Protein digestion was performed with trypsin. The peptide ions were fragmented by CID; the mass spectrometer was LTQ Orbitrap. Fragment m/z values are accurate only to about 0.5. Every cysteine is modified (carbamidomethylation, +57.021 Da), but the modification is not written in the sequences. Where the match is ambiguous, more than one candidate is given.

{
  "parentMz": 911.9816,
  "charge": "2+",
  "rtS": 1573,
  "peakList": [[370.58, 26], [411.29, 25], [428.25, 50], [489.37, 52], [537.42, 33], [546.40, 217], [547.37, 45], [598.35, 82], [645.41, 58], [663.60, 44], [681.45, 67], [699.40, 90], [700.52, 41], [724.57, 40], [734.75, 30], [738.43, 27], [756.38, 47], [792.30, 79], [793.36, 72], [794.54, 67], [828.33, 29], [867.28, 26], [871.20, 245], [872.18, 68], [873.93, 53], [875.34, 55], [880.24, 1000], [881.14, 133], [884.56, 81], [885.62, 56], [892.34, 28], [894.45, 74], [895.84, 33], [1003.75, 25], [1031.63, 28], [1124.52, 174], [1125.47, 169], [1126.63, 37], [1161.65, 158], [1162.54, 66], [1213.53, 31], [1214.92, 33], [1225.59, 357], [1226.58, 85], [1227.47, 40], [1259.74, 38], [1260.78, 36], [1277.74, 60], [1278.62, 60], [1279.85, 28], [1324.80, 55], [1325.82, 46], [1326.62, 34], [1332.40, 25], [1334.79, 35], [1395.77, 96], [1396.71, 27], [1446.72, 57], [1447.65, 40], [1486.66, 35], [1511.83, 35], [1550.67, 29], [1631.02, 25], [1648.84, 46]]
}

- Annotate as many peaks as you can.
  - 489.37: y4
- 546.40: y5
- 645.41: y6
- 1124.52: y10
- 1225.59: y11
- 1324.80: y12
- 1395.77: y13
- 428.25: b4
- 598.35: b6
- 699.40: b7
- 756.38: b8
- 884.56: b9
- 1031.63: b10
- 1277.74: b12
- 1334.79: b13
- 1648.84: b16
- 411.29: b4-NH3
- 681.45: b7-H2O
- 738.43: b8-H2O
- 1161.65: b11-NH3
- 1259.74: b12-H2O
- 547.37: y5 13C
- 700.52: b7 13C
- 885.62: b9 13C
- 1162.54: b11-NH3 13C
- 1226.58: y11 13C
- 1278.62: b12 13C
- 1325.82: y12 13C
- 1396.71: y13 13C

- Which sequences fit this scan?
  AKIDAVTGQM(ox)FVGSQVR (prob. 0.99)